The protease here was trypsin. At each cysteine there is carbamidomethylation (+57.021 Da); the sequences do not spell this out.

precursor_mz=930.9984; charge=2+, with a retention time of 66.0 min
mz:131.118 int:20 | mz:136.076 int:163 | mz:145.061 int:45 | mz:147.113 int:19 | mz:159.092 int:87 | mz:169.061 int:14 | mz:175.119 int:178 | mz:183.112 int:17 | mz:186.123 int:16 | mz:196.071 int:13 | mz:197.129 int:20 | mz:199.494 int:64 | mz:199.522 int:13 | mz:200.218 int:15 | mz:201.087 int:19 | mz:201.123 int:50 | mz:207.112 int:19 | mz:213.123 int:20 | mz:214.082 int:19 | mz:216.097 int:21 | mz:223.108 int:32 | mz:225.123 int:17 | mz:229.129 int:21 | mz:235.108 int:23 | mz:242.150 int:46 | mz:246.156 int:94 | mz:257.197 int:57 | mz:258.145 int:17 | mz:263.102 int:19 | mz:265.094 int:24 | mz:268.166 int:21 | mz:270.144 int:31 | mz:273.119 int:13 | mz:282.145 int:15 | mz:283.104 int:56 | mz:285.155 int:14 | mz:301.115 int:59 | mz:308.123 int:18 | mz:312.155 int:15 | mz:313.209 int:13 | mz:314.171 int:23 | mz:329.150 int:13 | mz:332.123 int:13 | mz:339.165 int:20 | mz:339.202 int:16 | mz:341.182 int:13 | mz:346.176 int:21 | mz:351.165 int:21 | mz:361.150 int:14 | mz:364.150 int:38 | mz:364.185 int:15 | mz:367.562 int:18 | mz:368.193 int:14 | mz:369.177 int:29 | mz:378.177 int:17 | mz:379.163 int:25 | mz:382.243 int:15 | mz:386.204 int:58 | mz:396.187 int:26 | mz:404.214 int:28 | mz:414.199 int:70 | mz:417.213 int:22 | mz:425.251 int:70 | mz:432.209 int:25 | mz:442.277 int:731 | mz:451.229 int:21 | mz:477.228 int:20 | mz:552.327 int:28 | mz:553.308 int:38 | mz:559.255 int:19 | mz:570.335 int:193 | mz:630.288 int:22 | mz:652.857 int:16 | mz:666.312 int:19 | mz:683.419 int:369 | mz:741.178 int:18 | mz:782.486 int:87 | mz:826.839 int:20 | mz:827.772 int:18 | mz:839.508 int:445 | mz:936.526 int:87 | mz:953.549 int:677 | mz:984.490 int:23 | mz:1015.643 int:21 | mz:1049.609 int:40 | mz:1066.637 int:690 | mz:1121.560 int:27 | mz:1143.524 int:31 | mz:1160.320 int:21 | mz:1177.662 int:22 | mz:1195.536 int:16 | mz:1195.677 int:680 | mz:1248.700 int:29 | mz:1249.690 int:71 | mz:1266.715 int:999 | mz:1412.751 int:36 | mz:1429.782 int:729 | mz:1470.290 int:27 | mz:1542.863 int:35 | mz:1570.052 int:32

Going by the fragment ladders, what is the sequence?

From precursor m/z 930.9984 and charge 2+, the neutral mass comes to 1859.982 Da.

y series, reading in from the C-terminus, initial value water plus a proton (19.018):
y1 175.119: +156.101 = R
y2 246.156: +71.037 = A
y4 442.277: +196.121 = a gap that may be P + V (this step gives no order)
y5 570.335: +128.058 = Q
y6 683.419: +113.084 = L/I
y7 782.486: +99.067 = V
y8 839.508: +57.022 = G
y9 953.549: +114.041 = N
y10 1066.637: +113.088 = L/I
y11 1195.677: +129.040 = E
y12 1266.715: +71.038 = A
y13 1429.782: +163.067 = Y
y14 1542.863: +113.081 = L/I
From the end of the y ladder to the whole peptide (MH+): 318.13 = an unresolved gap

b ladder, starting at 1.007 for a proton, read from the N-terminus:
b2 145.061: +144.054 = a gap that may be G + S (this step gives no order)
b(n) 432.209: +287.148 = a gap that may be M + R (this step gives no order)
b(n) 666.312: +234.103 = a gap that may be A + Y, or F + S, or H + P (this step gives no order)

Across the two ladders, b 145.061 to the complement of y 1542.863: 174.07 = perhaps S + S

These steps get as far as <gap 144.054><gap 174.07>LYAELNGVLQ<gap 196.121>AR, leaving the gaps open. L = Leu or Ile.

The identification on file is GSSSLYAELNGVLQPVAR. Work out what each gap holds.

GS accounts for the 144.054 gap (calc. 144.053).
SS accounts for the 174.07 gap (calc. 174.064).
PV accounts for the 196.121 gap (calc. 196.121).
Calculated mass 1859.974 Da; observed 1859.982 Da.

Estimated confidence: confident, 99%
Assigned peaks: y12 = 1266.715; y4 = 442.277; y13 = 1429.782; y10 = 1066.637; y11 = 1195.677; y9 = 953.549; y8 = 839.508; y6 = 683.419; y5 = 570.335; y1 = 175.119; Imm-Y = 136.076; y2 = 246.156; y7 = 782.486; y9-NH3 = 936.526; y12-NH3 = 1249.690; b5-H2O = 414.199; y4-NH3 = 425.251; b4-H2O = 301.115; int SL = 201.123; int LQ = 242.150; b2 = 145.061; y10-NH3 = 1049.609; y5-NH3 = 553.308; int YAE = 364.150; y13-NH3 = 1412.751; y14 = 1542.863; y12-H2O = 1248.700; a5 = 404.214; b5 = 432.209; int YA = 235.108; int AEL = 314.171; y11-H2O = 1177.662; int PVA = 268.166; int SLY-H2O = 346.176; y2-NH3 = 229.129; int PV = 197.129; b3-H2O = 214.082; b7 = 666.312; int AE = 201.087; int YA-CO = 207.112; int SL-H2O = 183.112; int LQP = 339.202; int SLY = 364.185; int LNG = 285.155